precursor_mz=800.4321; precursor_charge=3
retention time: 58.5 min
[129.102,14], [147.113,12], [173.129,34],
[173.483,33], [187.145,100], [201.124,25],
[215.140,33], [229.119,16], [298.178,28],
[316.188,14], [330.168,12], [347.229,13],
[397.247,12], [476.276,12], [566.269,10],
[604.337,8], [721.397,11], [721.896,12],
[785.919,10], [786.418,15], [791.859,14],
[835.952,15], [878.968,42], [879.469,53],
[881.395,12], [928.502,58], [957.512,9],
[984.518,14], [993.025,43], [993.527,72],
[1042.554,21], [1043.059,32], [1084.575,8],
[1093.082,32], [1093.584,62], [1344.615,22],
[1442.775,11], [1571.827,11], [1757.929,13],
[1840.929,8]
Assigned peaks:
m/z 147.11: y1 +K
m/z 347.23: y3 +SL
m/z 476.28: y4 +E
m/z 604.34: y5 +Q
m/z 957.51: y8 +PQQ
m/z 721.40: y12++
m/z 785.92: y13++ +E
m/z 878.97: y15++ +SV
m/z 928.50: y16++ +V
m/z 993.03: y17++ +E
m/z 1042.55: y18++ +V
m/z 1093.08: y19++ +T
m/z 215.14: b2 +TL
m/z 316.19: b3 +T
m/z 1442.78: b13
m/z 721.90: b13++
m/z 129.10: y1-H2O
m/z 984.52: y17-NH3++
m/z 1084.58: y19-NH3++
m/z 298.18: b3-H2O
m/z 397.25: b4-H2O
m/z 187.15: a2
m/z 173.13: TV-CO internal
m/z 201.12: TV internal
m/z 229.12: VE internal
m/z 330.17: TVE internal
m/z 786.42: y13++ 13C
m/z 879.47: y15++ 13C
m/z 993.53: y17++ 13C
m/z 1043.06: y18++ 13C
m/z 1093.58: y19++ 13C
Potential peptides:
1) TLTVEVSVETIRNPQQQESLK (high, 99%)
Mods: none
Chemical formula: C102H175N29O37
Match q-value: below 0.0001
Protein: BAG family molecular chaperone regulator 2 (BAG2, O95816)
Protein positions: 91-111
Taxon: Homo sapiens
Precursor neutral mass: 2398.274 Da
Residues whose order the peaks leave open: T1-L2, S7-V8, T10-N13, P14-Q16, S19-L20

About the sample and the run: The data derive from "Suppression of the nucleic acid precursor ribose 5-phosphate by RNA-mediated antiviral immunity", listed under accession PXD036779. Biological source: Homo sapiens. Digested with trypsin. Measured on Orbitrap Fusion.